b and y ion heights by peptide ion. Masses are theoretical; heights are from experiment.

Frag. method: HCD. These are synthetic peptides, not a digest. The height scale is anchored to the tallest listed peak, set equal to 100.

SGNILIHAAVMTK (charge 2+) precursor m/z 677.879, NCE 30
145.0608: 4 <b2+>, 147.1128: 29 <y1+>, 248.1605: 36 <y2+>, 259.1037: 81 <b3+>, 372.1878: 58 <b4+>, 379.2010: 47 <y3+>, 379.2049: 47 <y7++>, 435.7469: 3 <y8++>,
478.2694: 10 <y4+>, 485.2718: 40 <b5+>, 492.2890: 25 <y9++>, 548.8310: 15 <y10++>, 549.3065: 19 <y5+>, 598.3559: 12 <b6+>, 605.8525: 3 <y11++>, 620.3436: 38 <y6+>,
634.3632: 4 <y12++>, 735.4148: 14 <b7+>, 757.4025: 100 <y7+>, 806.4519: 14 <b8+>, 870.4866: 81 <y8+>, 877.4890: 18 <b9+>, 976.5574: 29 <b10+>, 983.5707: 79 <y9+>,
1096.6547: 7 <y10+>, 1107.5979: 17 <b11+>, 1208.6456: 3 <b12+>

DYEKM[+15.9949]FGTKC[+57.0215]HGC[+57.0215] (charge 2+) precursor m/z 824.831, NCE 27
179.0485: 11 <y1+>, 236.0699: 16 <y2+>, 279.0975: 40 <b2+>, 373.1289: 69 <y3+>, 408.1401: 35 <b3+>, 533.1595: 46 <y4+>, 536.2351: 21 <b4+>, 557.2173: 8 <y9++>,
621.2648: 95 <y10++>, 661.2545: 33 <y5+>, 683.2705: 17 <b5+>, 685.7861: 53 <y11++>, 707.2999: 98 <b11++>, 735.8107: 79 <b12++>, 762.3022: 18 <y6+>, 767.3178: 100 <y12++>,
819.3236: 72 <y7+>, 830.3389: 21 <b6+>, 966.3920: 81 <y8+>, 988.4081: 8 <b8+>, 1113.4275: 61 <y9+>, 1116.5031: 13 <b9+>, 1241.5223: 11 <y10+>, 1276.5337: 9 <b10+>,
1370.5649: 6 <y11+>, 1413.5925: 6 <b11+>

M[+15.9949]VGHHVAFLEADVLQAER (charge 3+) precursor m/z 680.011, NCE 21
175.1190: 8 <y1+>, 247.1111: 2 <b2+>, 304.1616: 10 <y2+>, 308.6743: 4 <y5++>, 339.1630: 4 <b6++>, 374.6816: 13 <b7++>, 375.1987: 25 <y3+>, 415.7220: 2 <y7++>,
448.2158: 37 <b8++>, 451.2405: 5 <y8++>, 503.2572: 38 <y4+>, 504.7578: 46 <b9++>, 515.7618: 3 <y9++>, 569.2791: 85 <b10++>, 572.3038: 4 <y10++>, 578.2504: 3 <b5+>,
604.7977: 51 <b11++>, 616.3413: 59 <y5+>, 645.8381: 2 <y11++>, 662.3112: 100 <b12++>, 677.3188: 8 <b6+>, 711.8453: 60 <b13++>, 715.4097: 19 <y6+>, 748.3559: 9 <b7+>,
768.3874: 27 <b14++>, 830.4366: 41 <y7+>, 832.4167: 17 <b15++>, 867.9352: 8 <b16++>, 895.4243: 13 <b8+>, 901.4738: 38 <y8+>, 932.4565: 6 <b17++>, 1008.5084: 9 <b9+>,
1030.5164: 24 <y9+>, 1137.5510: 4 <b10+>, 1143.6005: 5 <y10+>, 1323.6150: 3 <b12+>

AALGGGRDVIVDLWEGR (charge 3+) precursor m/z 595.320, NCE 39
143.0815: 30 <b2+>, 175.1190: 24 <y1+>, 232.1404: 66 <y2+>, 256.1656: 6 <b3+>, 274.1348: 1 <y4++>, 313.1870: 2 <b4+>, 330.6768: 2 <y5++>, 361.1830: 30 <y3+>,
399.2169: 1 <b9++>, 547.2623: 67 <y4+>, 583.3311: 3 <b7+>, 660.3464: 100 <y5+>, 679.3647: 1 <y11++>, 698.3580: 31 <b8+>, 707.8755: 3 <y12++>, 736.3862: 16 <y13++>,
764.8970: 100 <y14++>, 775.3734: 69 <y6+>, 797.4265: 35 <b9+>, 821.4390: 44 <y15++>, 856.9576: 8 <y16++>, 874.4418: 38 <y7+>, 910.5105: 20 <b10+>, 987.5258: 14 <y8+>,
1009.5789: 2 <b11+>, 1086.5942: 7 <y9+>, 1124.6058: 16 <b12+>, 1201.6212: 6 <y10+>, 1237.6899: 1 <b13+>

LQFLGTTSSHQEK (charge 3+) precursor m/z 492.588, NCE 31
147.1128: 26 <y1+>, 242.1499: 100 <b2+>, 271.1401: 3 <y4++>, 276.1554: 5 <y2+>, 358.1721: 8 <y6++>, 389.2183: 21 <b3+>, 404.2140: 10 <y3+>, 408.6960: 15 <y7++>,
459.2198: 12 <y8++>, 487.7305: 83 <y9++>, 541.2729: 16 <y4+>, 544.2725: 52 <y10++>, 617.8068: 75 <y11++>, 628.3049: 20 <y5+>, 665.3253: 4 <b12++>, 681.8361: 12 <y12++>,
715.3369: 40 <y6+>, 816.3846: 41 <y7+>, 917.4323: 18 <y8+>, 974.4537: 96 <y9+>, 1087.5378: 11 <y10+>

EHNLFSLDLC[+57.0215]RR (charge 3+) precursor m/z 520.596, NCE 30
175.1190: 3 <y1+>, 267.1088: 17 <b2+>, 302.6710: 24 <y4++>, 360.1845: 2 <y5++>, 381.1517: 4 <b3+>, 416.7265: 1 <y6++>, 460.2426: 10 <y7++>, 494.2358: 1 <b4+>,
533.7767: 34 <y8++>, 590.3188: 30 <y9++>, 604.3348: 3 <y4+>, 641.3042: 1 <b5+>, 647.3403: 100 <y10++>, 715.8697: 2 <y11++>, 956.4472: 1 <b8+>

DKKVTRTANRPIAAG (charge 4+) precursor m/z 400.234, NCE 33
147.0764: 30 <y2+>, 244.1292: 15 <b2+>, 372.2242: 3 <b3+>, 390.8949: 4 <b10+++>, 423.2458: 14 <b11+++>, 460.9405: 56 <b12+++>, 471.2926: 2 <b4+>, 484.6196: 100 <b13+++>,
508.2986: 20 <b14+++>, 564.3176: 3 <y11++>, 585.8387: 3 <b10++>, 690.9072: 12 <b12++>, 726.4257: 19 <b13++>

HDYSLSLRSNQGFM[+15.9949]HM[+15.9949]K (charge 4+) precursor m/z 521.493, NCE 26
147.1128: 13 <y1+>, 253.0931: 42 <b2+>, 294.1482: 39 <y2+>, 391.6698: 9 <y6++>, 416.1565: 7 <b3+>, 431.2071: 29 <y3+>, 434.5460: 26 <b11+++>, 453.5531: 12 <b12+++>,
503.1885: 56 <b4+>, 578.2425: 54 <y4+>, 587.2860: 70 <b10++>, 597.2740: 27 <b15+++>, 610.9590: 34 <y15+++>, 616.2725: 12 <b5+>, 646.2858: 11 <b16+++>, 649.3013: 28 <y16+++>,
651.3153: 32 <b11++>, 679.8260: 100 <b12++>, 734.3452: 43 <y12++>, 753.3602: 28 <b13++>, 782.3324: 29 <y6+>, 834.4033: 32 <y14++>

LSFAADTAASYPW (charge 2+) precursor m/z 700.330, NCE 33
201.1234: 3 <b2+>, 205.0972: 17 <y1+>, 302.1499: 100 <y2+>, 348.1918: 2 <b3+>, 419.2289: 2 <b4+>, 465.2133: 3 <y3+>, 490.2660: 2 <b5+>, 605.2930: 2 <b6+>,
706.3406: 2 <b7+>, 777.3777: 2 <b8+>, 848.4149: 1 <b9+>, 935.4469: 1 <b10+>